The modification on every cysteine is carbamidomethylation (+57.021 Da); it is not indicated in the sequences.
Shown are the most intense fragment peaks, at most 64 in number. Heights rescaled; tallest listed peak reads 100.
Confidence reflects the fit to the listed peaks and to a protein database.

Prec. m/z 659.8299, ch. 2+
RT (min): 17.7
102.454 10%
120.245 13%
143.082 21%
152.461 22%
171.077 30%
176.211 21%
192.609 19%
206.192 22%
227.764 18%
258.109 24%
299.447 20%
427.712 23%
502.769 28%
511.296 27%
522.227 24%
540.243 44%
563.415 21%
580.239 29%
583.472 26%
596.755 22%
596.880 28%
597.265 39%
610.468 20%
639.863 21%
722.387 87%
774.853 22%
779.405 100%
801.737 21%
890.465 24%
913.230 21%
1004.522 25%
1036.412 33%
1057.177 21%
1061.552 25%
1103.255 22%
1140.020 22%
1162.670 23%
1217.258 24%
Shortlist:
1. GP[Oxidation]SGPQGPGGPP[Oxidation]GPK (0.30)
2. another sequence or form (0.70)
Precursor neutral mass: 1317.645 Da
Fragment annotation:
mz,ion
511.30,y5+
722.39,y8+
779.41,y9+
1004.52,y11+
502.77,y11++
1061.55,y12+
171.08,b2+
258.11,b3+
540.24,b6+
597.27,b7+
522.23,b6-H2O+
580.24,b7-NH3+
143.08,a2+

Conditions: The enzyme used for digestion was trypsin. The instrument was Orbitrap Fusion, and the fragmentation method was HCD.